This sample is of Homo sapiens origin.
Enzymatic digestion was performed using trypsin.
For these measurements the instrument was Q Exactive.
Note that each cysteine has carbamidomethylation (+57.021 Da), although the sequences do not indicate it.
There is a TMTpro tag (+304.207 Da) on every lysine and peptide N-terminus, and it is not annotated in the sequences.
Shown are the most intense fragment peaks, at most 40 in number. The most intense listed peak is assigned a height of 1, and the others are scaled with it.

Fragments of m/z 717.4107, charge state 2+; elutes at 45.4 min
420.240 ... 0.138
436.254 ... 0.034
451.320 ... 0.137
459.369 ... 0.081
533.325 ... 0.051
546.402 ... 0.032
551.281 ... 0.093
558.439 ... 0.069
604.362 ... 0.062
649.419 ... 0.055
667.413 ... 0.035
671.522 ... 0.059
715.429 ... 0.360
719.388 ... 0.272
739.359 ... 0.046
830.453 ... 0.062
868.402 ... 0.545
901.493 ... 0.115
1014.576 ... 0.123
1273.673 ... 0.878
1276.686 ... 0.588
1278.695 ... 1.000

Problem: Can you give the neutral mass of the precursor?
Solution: A neutral mass of 1432.807 Da follows from (m/z − 1.00728) × 2.

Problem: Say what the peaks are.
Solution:
451.320	y1
715.429	y3
830.453	y4
901.493	y5
1014.576	y6
420.240	b1
533.325	b2
604.362	b3
719.388	b4

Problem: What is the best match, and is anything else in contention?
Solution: DIADTYK - very strong

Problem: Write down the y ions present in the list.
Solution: y1, y3, y4, y5 and y6.

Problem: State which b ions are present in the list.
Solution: b1, b2, b3 and b4.

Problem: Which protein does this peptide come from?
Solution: Inactive hydroxysteroid dehydrogenase-like protein 1 (HSDL1, Q3SXM5), residues 110 to 116.